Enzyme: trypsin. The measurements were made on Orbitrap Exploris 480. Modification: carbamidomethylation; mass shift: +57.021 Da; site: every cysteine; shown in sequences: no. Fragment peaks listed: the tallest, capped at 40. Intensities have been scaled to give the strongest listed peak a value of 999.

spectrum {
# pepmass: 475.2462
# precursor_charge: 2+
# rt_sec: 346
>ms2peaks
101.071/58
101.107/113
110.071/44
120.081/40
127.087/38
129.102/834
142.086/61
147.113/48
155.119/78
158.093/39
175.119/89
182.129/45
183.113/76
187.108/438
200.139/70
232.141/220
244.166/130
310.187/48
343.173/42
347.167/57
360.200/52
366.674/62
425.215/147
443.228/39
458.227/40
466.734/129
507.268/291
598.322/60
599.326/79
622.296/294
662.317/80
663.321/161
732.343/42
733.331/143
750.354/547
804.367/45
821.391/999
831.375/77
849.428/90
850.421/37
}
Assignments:
ion	m/z
y1 +R	175.119
y2 +G	232.141
y3 +Q	360.200
y4 +F	507.268
y5 +D	622.296
y6 +Q	750.354
y7 +A	821.391
b2 +KA	200.139
b4 +QD	443.228
y1-NH3	158.093
y3-NH3	343.173
y6-H2O	732.343
y6-NH3	733.331
y6-H2O 2+	366.674
y7-NH3	804.367
b2-H2O	182.129
b2-NH3	183.113
b3-H2O	310.187
b4-H2O	425.215
a1	101.107
parent-NH3 2+	466.734
imm(Q)	101.071
imm(F)	120.081
Top hit: KAQDFQGR
Chance of being right: 0.99
Chemical formula: C40H64N14O13; Calculated mass: 948.4777 Da; Precursor error: +0.1 ppm; Intensity explained: 61%; Bonds covered: 7 of 7; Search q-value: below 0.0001; Measured neutral mass: 948.478 Da